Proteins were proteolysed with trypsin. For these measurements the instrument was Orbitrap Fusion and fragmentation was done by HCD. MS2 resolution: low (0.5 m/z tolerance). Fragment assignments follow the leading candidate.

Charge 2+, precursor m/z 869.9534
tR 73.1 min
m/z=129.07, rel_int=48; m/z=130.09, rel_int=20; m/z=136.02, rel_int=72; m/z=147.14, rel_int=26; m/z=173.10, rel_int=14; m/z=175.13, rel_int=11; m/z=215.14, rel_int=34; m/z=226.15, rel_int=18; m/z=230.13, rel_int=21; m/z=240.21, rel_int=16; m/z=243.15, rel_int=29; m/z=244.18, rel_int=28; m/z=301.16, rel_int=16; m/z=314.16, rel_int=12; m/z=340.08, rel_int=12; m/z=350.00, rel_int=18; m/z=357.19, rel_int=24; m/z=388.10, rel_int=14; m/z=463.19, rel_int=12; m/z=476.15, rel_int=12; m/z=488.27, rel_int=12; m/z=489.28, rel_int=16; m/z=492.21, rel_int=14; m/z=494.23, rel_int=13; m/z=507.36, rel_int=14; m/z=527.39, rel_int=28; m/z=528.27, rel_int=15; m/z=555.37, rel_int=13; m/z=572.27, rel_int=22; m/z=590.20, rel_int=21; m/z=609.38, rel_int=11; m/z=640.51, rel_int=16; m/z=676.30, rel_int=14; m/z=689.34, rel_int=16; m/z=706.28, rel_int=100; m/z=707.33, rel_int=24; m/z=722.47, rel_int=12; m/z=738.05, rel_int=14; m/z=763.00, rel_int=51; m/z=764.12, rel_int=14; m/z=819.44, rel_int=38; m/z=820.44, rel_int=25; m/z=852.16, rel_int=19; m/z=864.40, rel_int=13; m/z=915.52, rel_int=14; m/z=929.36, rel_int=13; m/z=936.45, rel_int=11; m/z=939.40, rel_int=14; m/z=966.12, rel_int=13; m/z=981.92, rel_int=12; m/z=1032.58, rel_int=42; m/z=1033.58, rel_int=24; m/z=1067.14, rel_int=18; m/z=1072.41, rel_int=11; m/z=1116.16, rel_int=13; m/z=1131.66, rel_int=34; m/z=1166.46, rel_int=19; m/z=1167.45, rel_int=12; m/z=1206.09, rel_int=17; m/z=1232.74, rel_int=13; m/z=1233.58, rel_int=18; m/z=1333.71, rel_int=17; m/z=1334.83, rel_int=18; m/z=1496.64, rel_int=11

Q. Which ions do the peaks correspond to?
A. y1 +Q = 147.14, y3 +PL = 357.19, y4 +H = 494.23, y5 +D = 609.38, y6 +P = 706.28, y7 +L = 819.44, y9 +NV = 1032.58, y10 +V = 1131.66, y11 +T = 1232.74, y12 +T = 1333.71, y13 +Y = 1496.64, b2 +EI = 243.15, b4 +YT = 507.36, b6 +TV = 707.33, y1-H2O = 129.07, b4-H2O = 489.28, b5-H2O = 590.20, a2 = 215.14, b6-H2O or y6-NH3 = 689.34, imm Y = 136.02, y7 isotope = 820.44

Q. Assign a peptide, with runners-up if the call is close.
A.
1) EIYTTVNVLPDHPLQ | 99%